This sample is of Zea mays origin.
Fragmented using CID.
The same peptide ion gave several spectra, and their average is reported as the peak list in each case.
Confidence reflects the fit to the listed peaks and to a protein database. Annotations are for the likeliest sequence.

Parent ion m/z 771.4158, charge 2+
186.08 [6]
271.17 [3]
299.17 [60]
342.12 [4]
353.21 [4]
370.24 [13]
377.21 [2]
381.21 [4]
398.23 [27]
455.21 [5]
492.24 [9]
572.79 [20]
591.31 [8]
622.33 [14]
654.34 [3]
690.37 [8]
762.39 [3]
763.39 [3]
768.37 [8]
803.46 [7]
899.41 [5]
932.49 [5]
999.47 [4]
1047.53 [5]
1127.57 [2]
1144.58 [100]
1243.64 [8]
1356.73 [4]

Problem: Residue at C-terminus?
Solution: K, lysine.

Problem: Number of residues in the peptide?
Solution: 14 residues in total.

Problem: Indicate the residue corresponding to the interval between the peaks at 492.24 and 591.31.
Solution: They sit 99.07 apart, and that matches valine (V) (residue mass 99.07).

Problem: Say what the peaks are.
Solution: 377.21 y3 | 492.24 y4 | 591.31 y5 | 690.37 y6 | 803.46 y7 | 932.49 y8 | 1047.53 y9 | 1144.58 y10 | 572.79 y10^2 | 1243.64 y11 | 622.33 y11^2 | 1356.73 y12 | 186.08 b2 | 299.17 b3 | 398.23 b4 | 381.21 b4-NH3 | 271.17 a3 | 370.24 a4 | 762.39 parent-H2O^2 | 342.12 internal-PDE | 455.21 internal-PDEI

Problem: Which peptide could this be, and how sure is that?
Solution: {"GQLVPDEIVVN[Deamidated]MVK": "almost certain, 99%"}

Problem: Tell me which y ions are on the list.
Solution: y3, y4, y5, y6, y7, y8, y9, y10, y11 and y12.